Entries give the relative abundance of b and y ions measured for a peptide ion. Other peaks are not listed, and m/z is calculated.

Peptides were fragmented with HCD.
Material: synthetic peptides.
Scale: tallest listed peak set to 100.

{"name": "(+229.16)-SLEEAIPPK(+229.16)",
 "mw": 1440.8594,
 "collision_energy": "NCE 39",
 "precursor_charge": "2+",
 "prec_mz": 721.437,
 "mzs": [317.202, 376.276, 430.286, 473.328, 559.329, 570.381, 683.465, 688.371, 754.502, 759.409, 872.493, 883.545],
 "intensities": [18.0, 60.0, 10.0, 30.0, 17.0, 100.0, 5.0, 37.0, 1.0, 62.0, 29.0, 2.0],
 "annotation": ["b1", "y1", "b2", "y2", "b3", "y3", "y4", "b4", "y5", "b5", "b6", "y6"]}

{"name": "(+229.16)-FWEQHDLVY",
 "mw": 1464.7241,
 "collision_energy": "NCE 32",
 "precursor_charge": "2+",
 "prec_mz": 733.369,
 "mzs": [377.239, 479.243, 536.756, 563.318, 593.298, 642.832, 692.361, 820.419, 957.478, 1072.505],
 "intensities": [1.0, 6.0, 100.0, 2.0, 24.0, 5.0, 7.0, 14.0, 1.0, 2.0],
 "annotation": ["b1", "b5^2", "b6^2", "b2", "b7^2", "b8^2", "b3", "b4", "b5", "b6"]}

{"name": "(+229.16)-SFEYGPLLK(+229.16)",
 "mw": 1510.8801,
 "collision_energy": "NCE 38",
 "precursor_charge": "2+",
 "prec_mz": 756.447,
 "mzs": [317.202, 350.252, 376.276, 464.271, 489.360, 593.313, 602.444, 699.497, 813.398, 910.451, 919.581, 1023.535, 1048.624, 1136.619, 1195.692],
 "intensities": [52.0, 2.0, 100.0, 33.0, 43.0, 96.0, 8.0, 45.0, 42.0, 8.0, 31.0, 24.0, 11.0, 15.0, 9.0],
 "annotation": ["b1", "y4^2", "y1", "b2", "y2", "b3", "y3", "y4", "b5", "b6", "y6", "b7", "y7", "b8", "y8"]}